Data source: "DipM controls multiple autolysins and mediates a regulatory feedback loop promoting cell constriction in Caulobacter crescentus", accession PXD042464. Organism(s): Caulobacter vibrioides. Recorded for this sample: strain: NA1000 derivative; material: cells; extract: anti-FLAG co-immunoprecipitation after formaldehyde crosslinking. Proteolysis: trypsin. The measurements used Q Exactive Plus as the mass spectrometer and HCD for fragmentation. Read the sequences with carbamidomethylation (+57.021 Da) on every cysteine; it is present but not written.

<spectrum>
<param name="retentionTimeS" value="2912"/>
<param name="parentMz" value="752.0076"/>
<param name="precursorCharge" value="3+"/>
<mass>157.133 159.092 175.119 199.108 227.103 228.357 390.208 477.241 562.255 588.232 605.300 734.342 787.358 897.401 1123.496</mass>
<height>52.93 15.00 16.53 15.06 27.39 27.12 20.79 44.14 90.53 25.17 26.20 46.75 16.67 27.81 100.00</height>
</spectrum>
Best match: ALSDDVWICAPEYEQSGASR (confidence 90%)
Modifications: only the fixed ones
Error: +0.1 ppm
From protein: 5'-nucleotidase SurE (surE, B8GX52)
Position in protein: 25-44
Protein's organism: Caulobacter vibrioides
Precursor neutral mass: 2253.001 Da
Fragment matches:
a2 157.13
Imm-W 159.09
y1 175.12
int. PE-CO 199.11
int. PE 227.10
y4 390.21
y5 477.24
y10 2+ 562.26
y6 605.30
y7 734.34
b7 787.36
y8 897.40
y10 1123.50